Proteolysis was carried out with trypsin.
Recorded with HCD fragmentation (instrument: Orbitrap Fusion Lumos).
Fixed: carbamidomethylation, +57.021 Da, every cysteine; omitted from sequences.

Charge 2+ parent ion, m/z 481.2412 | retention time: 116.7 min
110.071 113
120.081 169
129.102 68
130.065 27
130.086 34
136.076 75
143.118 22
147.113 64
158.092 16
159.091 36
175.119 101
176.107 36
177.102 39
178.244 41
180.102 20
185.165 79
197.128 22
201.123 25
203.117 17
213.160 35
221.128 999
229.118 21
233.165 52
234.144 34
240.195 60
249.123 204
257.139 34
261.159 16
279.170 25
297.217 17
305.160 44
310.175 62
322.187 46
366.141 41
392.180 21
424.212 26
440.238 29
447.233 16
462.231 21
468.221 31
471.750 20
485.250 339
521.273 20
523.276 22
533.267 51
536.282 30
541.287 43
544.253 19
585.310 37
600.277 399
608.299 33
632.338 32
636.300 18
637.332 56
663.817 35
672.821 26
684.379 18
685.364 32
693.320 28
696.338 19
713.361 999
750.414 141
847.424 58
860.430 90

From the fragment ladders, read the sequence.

The neutral mass is 960.468 Da for the 2+ precursor at m/z 481.2412.

y series, reading in from the C-terminus, initial value water plus a proton (19.018):
y1 175.119: +156.101 = R
y2 322.187: +147.068 = F
y3 485.250: +163.063 = Y
y4 600.277: +115.027 = D
y5 713.361: +113.084 = L/I
y6 860.430: +147.069 = F
Mass difference, last y ion to MH+: 101.05 = T

matched_peptide = TFLDYFR; calculated_mass = 960.471 Da. The ladders do not distinguish L from I.

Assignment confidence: 0.99
Peak identities: 175.119 (y1); 322.187 (y2); 485.250 (y3); 600.277 (y4); 713.361 (y5); 860.430 (y6); 249.123 (b2); 158.092 (y1-17); 305.160 (y2-17); 468.221 (y3-17); 696.338 (y5-17); 221.128 (a2); 201.123 (LD-28 internal); 229.118 (LD internal); 233.165 (FL-28 internal); 261.159 (FL internal); 392.180 (LDY internal); 120.081 (imm(F)); 136.076 (imm(Y))